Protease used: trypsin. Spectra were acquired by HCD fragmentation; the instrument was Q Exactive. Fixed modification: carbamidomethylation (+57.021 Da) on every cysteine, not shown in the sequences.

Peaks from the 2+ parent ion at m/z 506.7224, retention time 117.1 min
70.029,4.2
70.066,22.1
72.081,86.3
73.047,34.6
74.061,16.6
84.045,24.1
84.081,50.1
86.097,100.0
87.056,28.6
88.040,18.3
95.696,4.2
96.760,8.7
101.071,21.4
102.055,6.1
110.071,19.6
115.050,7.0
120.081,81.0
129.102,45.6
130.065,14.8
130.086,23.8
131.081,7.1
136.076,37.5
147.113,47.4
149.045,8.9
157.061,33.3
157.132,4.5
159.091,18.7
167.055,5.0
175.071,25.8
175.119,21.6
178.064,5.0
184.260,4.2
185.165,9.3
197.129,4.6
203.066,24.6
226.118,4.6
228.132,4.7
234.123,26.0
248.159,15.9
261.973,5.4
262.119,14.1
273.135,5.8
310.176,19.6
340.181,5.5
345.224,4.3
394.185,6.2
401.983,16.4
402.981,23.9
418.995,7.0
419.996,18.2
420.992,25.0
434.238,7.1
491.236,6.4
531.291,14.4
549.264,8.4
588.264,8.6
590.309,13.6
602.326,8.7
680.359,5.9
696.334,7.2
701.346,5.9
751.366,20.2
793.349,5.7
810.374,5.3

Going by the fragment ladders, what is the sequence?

The precursor, m/z 506.7224 with charge state 2+, has neutral mass 1011.430 Da.

The y series is read from the C-terminus and starts from water plus a proton (19.018):
y1 147.113: +128.095 = K
y2 248.159: +101.046 = T
y3 434.238: +186.079 = W
y4 549.264: +115.026 = D
y5 696.334: +147.070 = F
y6 810.374: +114.040 = N
MH+ - last y ion: 202.06 = a gap that may be A + M, or D + S (this step gives no order)

Sequence with mass gaps: [202.06 Da]NFDWTK.

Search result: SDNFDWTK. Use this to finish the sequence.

SD weighs 202.059, for the gap of 202.06.
Calculated mass 1011.430 Da; observed 1011.430 Da.

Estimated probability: 0.99
Fragment ions: 74.061 -> imm. T, 84.081 -> imm. K-NH3, 87.056 -> imm. N, 88.040 -> imm. D, 120.081 -> imm. F, 129.102 -> y1-H2O, 130.086 -> y1-NH3, 147.113 -> y1, 159.091 -> imm. W, 175.071 -> a2, 203.066 -> b2, 248.159 -> y2, 434.238 -> y3, 549.264 -> y4, 696.334 -> y5, 793.349 -> y6-NH3, 810.374 -> y6